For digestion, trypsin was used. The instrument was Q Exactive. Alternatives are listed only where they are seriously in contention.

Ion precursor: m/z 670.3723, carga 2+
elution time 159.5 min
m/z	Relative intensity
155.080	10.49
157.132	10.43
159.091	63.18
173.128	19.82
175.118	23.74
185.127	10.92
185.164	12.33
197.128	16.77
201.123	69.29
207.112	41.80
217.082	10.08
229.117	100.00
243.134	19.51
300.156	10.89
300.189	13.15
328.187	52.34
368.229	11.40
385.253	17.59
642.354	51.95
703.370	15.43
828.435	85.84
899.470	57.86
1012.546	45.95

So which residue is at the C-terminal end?
Arginine (R)

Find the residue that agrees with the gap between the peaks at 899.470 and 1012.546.
Gap: 113.076 | Match: leucine or isoleucine (L/I) | Residue mass: 113.084

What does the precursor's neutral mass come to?
The neutral mass is 1338.730 Da, from (m/z − 1.00728) × 2.

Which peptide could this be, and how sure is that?
DLVLAWGAEPIR
Assignment confidence: 99%

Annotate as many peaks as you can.
  175.118 y1
  385.253 y3
  642.354 y6
  828.435 y7
  899.470 y8
  1012.546 y9
  229.117 b2
  328.187 b3
  368.229 y3-NH3
  201.123 a2
  300.189 a3
  157.132 int(LA-CO)
  185.127 int(LA)
  159.091 immonium W

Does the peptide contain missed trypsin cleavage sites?
There are none.